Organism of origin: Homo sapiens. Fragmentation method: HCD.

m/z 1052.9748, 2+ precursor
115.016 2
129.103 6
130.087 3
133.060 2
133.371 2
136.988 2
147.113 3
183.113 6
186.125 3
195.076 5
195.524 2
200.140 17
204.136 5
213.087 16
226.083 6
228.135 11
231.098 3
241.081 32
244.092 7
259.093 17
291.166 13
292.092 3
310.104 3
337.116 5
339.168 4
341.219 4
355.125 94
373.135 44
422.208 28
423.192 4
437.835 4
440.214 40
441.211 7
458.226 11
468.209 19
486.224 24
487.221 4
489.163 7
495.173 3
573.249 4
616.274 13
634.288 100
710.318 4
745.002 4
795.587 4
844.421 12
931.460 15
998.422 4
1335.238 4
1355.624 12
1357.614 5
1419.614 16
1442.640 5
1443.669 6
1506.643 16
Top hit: EENIISPM(+15.99)EDSPIPDMSGK (99%)
Molecular formula: C87H141N21O35S2; Cleavages seen: 12 of 18; Protein's organism: Homo sapiens; Residues whose order the peaks leave open: P7-D10, P12-I13, P14-D15
Peak labels: y1 = 147.11; y2 = 204.14; y3 = 291.17; y4 = 422.21; y6 = 634.29; y8 = 844.42; y9 = 931.46; y13 = 1419.61; y13++ = 710.32; y14 = 1506.64; b2 = 259.09; b3 = 373.14; b4 = 486.22; y1-H2O = 129.10; y1-NH3 = 130.09; y2-H2O = 186.13; y6-H2O = 616.27; y13-CH4SO = 1355.62; y14-CH4SO = 1442.64; b2-H2O = 241.08; b3-H2O = 355.13; b4-H2O = 468.21; a2 = 231.10; a4 = 458.23; int. NI-CO = 200.14; int. PD = 213.09; int. EN-H2O = 226.08; int. NI = 228.14; int. EN = 244.09; int. NII = 341.22; int. PM(+15.99)ED = 489.16